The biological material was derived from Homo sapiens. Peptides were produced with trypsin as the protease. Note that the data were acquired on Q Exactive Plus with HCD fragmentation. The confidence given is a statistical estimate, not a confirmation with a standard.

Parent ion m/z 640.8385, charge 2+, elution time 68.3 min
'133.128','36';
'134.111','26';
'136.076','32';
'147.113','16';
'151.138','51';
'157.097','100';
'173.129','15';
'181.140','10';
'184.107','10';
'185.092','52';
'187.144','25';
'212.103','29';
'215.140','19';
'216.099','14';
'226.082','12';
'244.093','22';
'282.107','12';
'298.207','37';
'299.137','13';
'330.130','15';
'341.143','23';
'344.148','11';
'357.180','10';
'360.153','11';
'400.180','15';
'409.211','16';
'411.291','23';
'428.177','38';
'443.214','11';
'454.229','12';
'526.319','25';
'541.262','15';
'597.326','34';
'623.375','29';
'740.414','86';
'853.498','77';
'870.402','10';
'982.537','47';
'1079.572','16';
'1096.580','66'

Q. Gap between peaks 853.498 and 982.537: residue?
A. Peak-to-peak difference 129.039; matches glutamate (E), residue mass 129.043.

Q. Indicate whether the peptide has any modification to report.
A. Yes. Reportable: a SILAC label on K11.

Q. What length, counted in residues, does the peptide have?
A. Its length is 11 residues.

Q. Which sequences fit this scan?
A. SPNELVDDLFK[Label:2H(4)]
Certainty: 99%
Other contenders: none close

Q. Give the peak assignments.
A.
133.128 y1-H2O
134.111 y1-NH3
151.138 y1
157.097 a2
184.107 int. PN-CO
185.092 b2
212.103 int. PN
216.099 int. NE-CO
226.082 int. NE-H2O
244.093 int. NE
282.107 b3-NH3
298.207 y2
299.137 b3
330.130 int. VDD
344.148 int. DDL
357.180 int. NEL
411.291 y3
428.177 b4
443.214 int. LVDD
454.229 int. PNEL
526.319 y4
541.262 b5
597.326 y10++
740.414 y6
853.498 y7
982.537 y8
1096.580 y9

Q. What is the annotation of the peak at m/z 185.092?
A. Peak m/z 185.092 -> b2: the first 2 residues (SP), charge 1+.